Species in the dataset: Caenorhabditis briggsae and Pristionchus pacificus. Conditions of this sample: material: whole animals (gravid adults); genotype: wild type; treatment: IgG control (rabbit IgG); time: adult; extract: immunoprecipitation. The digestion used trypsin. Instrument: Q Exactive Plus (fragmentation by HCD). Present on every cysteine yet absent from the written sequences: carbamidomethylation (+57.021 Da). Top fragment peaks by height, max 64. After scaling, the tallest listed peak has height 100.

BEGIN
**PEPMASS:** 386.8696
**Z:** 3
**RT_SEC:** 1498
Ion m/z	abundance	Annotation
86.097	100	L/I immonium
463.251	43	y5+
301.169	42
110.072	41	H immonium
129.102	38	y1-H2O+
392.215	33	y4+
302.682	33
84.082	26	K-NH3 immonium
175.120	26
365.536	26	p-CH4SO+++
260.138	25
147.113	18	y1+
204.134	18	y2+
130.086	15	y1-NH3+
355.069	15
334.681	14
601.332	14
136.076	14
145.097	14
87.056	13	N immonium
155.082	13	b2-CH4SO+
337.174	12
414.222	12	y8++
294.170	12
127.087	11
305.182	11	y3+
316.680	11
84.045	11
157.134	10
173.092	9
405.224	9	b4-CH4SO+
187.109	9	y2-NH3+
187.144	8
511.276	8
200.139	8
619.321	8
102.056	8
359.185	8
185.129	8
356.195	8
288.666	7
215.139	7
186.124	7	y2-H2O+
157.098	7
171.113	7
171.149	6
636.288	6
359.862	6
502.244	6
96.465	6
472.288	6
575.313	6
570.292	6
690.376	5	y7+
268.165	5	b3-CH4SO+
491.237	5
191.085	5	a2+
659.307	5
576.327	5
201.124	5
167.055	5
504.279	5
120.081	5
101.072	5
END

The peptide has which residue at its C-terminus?
Lysine, symbol K.

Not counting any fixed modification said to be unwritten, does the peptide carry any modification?
Yes, modified as follows: oxidation on M1.

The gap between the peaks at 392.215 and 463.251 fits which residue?
The step is 71.036; alanine (A) has residue mass 71.037 and matches it.

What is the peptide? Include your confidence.
M[Oxidation]ALHNIASTGK
Match probability: 99%
Close rivals: none in contention

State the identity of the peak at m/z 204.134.
Identity of m/z 204.134: y2+ - the last 2 residues (GK), charge 1+.

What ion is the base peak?
The identity of the m/z 86.097 peak is L/I immonium: the immonium ion of leucine or isoleucine.

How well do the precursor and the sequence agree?
Computed m/z 386.8694, giving +0.6 ppm error.

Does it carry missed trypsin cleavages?
No missed cleavages.